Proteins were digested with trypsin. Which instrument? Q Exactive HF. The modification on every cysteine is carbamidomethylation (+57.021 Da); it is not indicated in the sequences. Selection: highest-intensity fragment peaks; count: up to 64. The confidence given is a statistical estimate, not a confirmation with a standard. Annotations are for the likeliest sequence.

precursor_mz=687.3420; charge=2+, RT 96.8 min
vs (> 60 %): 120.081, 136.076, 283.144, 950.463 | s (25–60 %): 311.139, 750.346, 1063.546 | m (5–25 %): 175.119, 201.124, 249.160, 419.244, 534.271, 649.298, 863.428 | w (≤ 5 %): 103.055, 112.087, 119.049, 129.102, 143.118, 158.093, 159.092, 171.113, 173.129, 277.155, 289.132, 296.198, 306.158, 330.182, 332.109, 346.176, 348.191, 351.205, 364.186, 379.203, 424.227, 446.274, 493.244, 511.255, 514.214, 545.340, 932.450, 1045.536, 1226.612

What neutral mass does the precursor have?
The m/z less the proton mass (1.00728), all multiplied by 2, is 1372.669 Da.

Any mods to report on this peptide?
Modifications to report: none.

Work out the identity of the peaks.
175.119 y1 +R, 306.158 y2 +M, 419.244 y3 +L, 534.271 y4 +D, 649.298 y5 +D, 750.346 y6 +T, 863.428 y7 +L, 950.463 y8 +S, 1063.546 y9 +L, 1226.612 y10 +Y, 311.139 b2 +FY, 424.227 b3 +L, 511.255 b4 +S, 158.093 y1-NH3, 289.132 y2-NH3, 932.450 y8-H2O, 1045.536 y9-H2O, 493.244 b4-H2O, 283.144 a2, 173.129 internal LS-CO, 201.124 internal LS, 249.160 internal YL-CO, 277.155 internal YL, 332.109 internal TDD, 346.176 internal YLS-H2O, 364.186 internal YLS, 112.087 R-NH3 immonium, 120.081 F immonium, 136.076 Y immonium

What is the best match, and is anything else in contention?
FYLSLTDDLMR
Posterior probability: 0.99

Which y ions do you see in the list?
y1, y2, y3, y4, y5, y6, y7, y8, y9 and y10.

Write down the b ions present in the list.
b2, b3 and b4.

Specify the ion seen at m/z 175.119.
m/z 175.119, ion y1, the last residue (R), charge 1+.

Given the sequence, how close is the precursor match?
Expected m/z 687.3421; deviation -0.2 ppm.